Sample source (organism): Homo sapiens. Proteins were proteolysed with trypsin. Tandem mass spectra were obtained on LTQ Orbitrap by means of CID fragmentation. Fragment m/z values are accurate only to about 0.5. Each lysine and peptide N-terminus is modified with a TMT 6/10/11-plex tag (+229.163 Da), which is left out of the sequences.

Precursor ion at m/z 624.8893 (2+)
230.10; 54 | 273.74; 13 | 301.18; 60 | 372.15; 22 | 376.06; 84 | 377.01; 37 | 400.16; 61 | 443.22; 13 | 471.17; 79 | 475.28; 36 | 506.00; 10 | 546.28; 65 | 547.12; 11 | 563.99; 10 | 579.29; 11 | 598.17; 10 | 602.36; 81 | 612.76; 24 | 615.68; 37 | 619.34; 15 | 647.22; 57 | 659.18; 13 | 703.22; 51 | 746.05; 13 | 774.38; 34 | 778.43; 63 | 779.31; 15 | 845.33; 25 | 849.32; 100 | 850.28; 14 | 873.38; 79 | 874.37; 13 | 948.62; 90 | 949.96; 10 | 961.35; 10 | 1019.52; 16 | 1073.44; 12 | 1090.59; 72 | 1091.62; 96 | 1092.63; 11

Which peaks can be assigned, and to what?
301.18: b1
372.15: a2
376.06: y1
400.16: b2
443.22: a3
471.17: b3
475.28: y2
546.28: y3
547.12: y3 M+1
602.36: b4
615.68: precursor-H2O 2+
647.22: y4
703.22: b5
774.38: b6
778.43: y5
779.31: y5 M+1
845.33: a7
849.32: y6
850.28: y6 M+1
873.38: b7
874.37: b7 M+1
948.62: y7

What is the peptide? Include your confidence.
AVAMTAVK
How sure: 0.99

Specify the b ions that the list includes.
b1, b2, b3, b4, b5, b6 and b7.

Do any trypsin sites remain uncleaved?
None.

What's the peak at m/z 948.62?
The peak at m/z 948.62 belongs to y7, i.e. the last 7 residues (VAMTAVK), charge 1+.